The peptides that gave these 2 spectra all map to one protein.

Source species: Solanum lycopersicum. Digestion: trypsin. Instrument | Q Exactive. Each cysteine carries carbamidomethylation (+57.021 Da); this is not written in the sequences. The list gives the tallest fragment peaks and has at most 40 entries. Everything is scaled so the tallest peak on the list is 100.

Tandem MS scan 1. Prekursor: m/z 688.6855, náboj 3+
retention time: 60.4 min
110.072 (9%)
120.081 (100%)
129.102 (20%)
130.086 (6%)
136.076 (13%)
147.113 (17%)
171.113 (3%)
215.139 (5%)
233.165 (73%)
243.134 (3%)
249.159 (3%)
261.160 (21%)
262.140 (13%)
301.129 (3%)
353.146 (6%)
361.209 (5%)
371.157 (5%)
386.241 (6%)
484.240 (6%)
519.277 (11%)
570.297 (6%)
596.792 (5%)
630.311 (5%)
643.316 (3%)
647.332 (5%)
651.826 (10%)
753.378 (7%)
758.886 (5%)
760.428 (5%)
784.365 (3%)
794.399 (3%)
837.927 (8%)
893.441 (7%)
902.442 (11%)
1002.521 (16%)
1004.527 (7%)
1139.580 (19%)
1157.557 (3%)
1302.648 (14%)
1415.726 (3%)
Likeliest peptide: FLESATIYHNQLQGTVDK, 99%
Fragment assignments: 110.072 -> H immonium, 120.081 -> F immonium, 129.102 -> y1-H2O, 130.086 -> y1-NH3, 136.076 -> Y immonium, 147.113 -> y1, 215.139 -> internal TI, 233.165 -> a2, 243.134 -> internal LE, 261.160 -> b2, 262.140 -> y2, 301.129 -> internal YH, 361.209 -> y3, 519.277 -> y5, 570.297 -> y10²⁺, 630.311 -> y6-NH3, 643.316 -> y11-NH3²⁺, 647.332 -> y6, 651.826 -> y11²⁺, 758.886 -> y13²⁺, 837.927 -> y15²⁺, 893.441 -> b16-NH3²⁺, 902.442 -> y16²⁺, 1002.521 -> y9, 1139.580 -> y10, 1302.648 -> y11, 1415.726 -> y12

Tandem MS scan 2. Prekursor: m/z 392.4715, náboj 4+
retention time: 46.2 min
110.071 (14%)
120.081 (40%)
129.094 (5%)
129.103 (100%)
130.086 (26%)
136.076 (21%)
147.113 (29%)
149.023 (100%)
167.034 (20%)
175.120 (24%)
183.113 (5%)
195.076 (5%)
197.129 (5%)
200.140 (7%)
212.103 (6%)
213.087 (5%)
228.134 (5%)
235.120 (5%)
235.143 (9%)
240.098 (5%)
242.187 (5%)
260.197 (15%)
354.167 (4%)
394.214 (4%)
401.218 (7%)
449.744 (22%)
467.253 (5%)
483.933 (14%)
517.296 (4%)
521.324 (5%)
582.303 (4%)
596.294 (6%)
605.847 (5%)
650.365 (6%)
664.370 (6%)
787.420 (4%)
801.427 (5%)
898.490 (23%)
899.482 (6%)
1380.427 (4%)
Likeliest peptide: VQELAKPHFQELK, 99%
Fragment assignments: 110.071 -> H immonium, 120.081 -> F immonium, 129.103 -> y1-H2O, 130.086 -> y1-NH3, 147.113 -> y1, 200.140 -> a2, 228.134 -> b2, 242.187 -> y2-H2O, 260.197 -> y2, 401.218 -> y6²⁺, 449.744 -> y7²⁺, 517.296 -> y4, 605.847 -> y10²⁺, 664.370 -> y5, 801.427 -> y6, 898.490 -> y7

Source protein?
Uncharacterized protein (LOC101247450, A0A3Q7HSI3).

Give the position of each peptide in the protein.
VQELAKPHFQELK (310-322), FLESATIYHNQLQGTVDK (361-378).

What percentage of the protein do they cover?
They account for 31 of the protein's 445 residues (7%).